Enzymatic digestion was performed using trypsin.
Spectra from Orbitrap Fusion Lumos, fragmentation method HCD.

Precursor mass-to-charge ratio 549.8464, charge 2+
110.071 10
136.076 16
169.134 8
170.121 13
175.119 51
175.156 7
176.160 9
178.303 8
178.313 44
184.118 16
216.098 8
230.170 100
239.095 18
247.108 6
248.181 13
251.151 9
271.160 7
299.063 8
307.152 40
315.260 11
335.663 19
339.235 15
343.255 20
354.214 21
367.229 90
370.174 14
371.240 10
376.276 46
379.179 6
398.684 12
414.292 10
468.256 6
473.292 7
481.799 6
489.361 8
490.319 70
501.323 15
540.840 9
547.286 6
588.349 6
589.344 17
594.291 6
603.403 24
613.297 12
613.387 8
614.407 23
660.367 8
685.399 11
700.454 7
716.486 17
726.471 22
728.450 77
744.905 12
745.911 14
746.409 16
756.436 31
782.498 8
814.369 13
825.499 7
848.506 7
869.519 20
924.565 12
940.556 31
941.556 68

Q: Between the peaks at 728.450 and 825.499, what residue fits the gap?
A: A difference of 97.049 is observed; it matches proline (P), residue mass 97.053.

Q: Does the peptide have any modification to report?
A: Yes, this peptide carries a TMT 6/10/11-plex tag on the N-terminus.

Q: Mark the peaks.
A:
175.119 → y1 +R
371.240 → y3 +PV
685.399 → y6 +SLN
756.436 → y7 +A
343.255 → b1 +[TMT6plex]-L
414.292 → b2 +A
501.323 → b3 +S
614.407 → b4 +L
728.450 → b5 +N
825.499 → b6 +P
924.565 → b7 +V
354.214 → y3-NH3
468.256 → y4-NH3
315.260 → a1
700.454 → a5
540.840 → p-H2O²⁺
230.170 → tag ion

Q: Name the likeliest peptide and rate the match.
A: [TMT6plex]-LASLNPVR 0.99

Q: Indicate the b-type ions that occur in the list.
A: b1, b2, b3, b4, b5, b6 and b7.